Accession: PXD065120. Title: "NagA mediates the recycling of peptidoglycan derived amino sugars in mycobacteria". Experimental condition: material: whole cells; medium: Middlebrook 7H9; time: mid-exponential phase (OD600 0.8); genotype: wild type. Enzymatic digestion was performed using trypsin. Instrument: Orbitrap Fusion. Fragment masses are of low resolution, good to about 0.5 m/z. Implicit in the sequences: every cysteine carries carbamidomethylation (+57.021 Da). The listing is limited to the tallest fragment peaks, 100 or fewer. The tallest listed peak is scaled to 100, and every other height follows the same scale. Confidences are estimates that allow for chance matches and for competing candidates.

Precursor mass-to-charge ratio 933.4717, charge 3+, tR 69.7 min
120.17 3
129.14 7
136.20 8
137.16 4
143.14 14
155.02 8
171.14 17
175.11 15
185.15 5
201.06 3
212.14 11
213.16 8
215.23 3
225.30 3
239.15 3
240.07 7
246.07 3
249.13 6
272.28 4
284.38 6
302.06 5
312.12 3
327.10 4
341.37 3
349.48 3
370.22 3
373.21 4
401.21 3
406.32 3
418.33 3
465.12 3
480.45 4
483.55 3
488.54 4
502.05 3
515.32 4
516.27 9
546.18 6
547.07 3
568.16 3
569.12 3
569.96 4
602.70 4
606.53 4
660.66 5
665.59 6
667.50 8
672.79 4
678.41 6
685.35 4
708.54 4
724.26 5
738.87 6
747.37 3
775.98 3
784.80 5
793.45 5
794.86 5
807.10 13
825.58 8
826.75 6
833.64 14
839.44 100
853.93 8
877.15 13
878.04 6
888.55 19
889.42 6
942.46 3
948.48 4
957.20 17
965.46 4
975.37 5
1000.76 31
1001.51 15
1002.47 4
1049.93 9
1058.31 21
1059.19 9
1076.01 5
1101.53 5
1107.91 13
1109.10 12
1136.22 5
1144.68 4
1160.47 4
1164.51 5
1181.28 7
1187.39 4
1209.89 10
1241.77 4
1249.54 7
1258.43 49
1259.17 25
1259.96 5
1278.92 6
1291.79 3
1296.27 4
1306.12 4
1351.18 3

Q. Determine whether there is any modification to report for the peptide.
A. None.

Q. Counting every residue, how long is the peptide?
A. The peptide is 26 residues long.

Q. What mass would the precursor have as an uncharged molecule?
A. That works out to 2797.393 Da: (m/z − 1.00728) × 3.

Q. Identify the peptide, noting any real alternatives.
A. AVIPGFVDSHAHLVFAGDRSEEFAAR - firm

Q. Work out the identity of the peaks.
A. y1 = 175.11, y2 = 246.07, y8 = 965.46, y16^2 = 888.55, y17^2 = 957.20, y18^2 = 1000.76, y18^3 = 667.50, y19^2 = 1058.31, y20^2 = 1107.91, y21^2 = 1181.28, y22^2 = 1209.89, y22^3 = 807.10, y23^2 = 1258.43, y23^3 = 839.44, y24^3 = 877.15, b2 = 171.14, b23^2 = 1241.77, a2 = 143.14, imm(F) = 120.17

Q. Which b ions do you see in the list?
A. b2 and b23.

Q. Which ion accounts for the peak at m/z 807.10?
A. You are looking at y22^3 at m/z 807.10, which corresponds to the last 22 residues (GFVDSHAHLVFAGDRSEEFAAR), charge 3+.